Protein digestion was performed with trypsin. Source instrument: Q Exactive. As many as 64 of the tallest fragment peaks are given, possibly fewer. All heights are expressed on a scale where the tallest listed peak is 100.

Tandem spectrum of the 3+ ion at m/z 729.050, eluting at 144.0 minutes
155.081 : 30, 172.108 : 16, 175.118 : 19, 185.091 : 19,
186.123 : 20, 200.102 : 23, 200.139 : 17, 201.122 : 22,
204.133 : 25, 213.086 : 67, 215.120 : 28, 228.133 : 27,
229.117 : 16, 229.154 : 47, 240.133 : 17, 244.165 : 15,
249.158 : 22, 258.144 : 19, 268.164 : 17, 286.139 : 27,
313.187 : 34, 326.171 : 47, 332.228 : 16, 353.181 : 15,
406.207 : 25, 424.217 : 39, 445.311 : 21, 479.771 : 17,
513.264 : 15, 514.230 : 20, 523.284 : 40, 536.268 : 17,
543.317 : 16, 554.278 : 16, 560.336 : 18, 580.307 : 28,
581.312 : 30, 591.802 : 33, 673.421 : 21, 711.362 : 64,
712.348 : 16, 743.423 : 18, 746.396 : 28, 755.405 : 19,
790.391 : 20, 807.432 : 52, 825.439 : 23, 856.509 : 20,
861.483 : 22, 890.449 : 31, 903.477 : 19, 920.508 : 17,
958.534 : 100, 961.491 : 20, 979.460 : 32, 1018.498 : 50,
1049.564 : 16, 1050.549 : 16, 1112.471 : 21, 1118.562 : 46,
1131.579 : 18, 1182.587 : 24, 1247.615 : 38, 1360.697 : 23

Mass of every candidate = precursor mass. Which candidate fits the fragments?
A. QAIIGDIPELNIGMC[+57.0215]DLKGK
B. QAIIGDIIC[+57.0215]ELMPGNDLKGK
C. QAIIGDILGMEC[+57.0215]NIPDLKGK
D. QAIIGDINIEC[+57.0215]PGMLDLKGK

It's D: QAIIGDINIEC[+57.0215]PGMLDLKGK. Matched b and y ion counts: 6 for A, 6 for B, 6 for C and 14 for D.

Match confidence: 99%
Interpreted peaks: 172.108 is a2, 186.123 is y2-H2O, 200.102 is b2, 204.133 is y2, 286.139 is int IGD, 313.187 is b3, 332.228 is y3, 445.311 is y4, 479.771 is y9^2+, 514.230 is int PGMLD, 543.317 is y5-NH3, 560.336 is y5, 580.307 is b6-H2O, 673.421 is y6, 807.432 is b8-H2O, 825.439 is b8, 861.483 is y8, 920.508 is b9-H2O, 958.534 is y9, 1049.564 is b10-H2O, 1050.549 is b10-NH3, 1118.562 is y10, 1247.615 is y11, 1360.697 is y12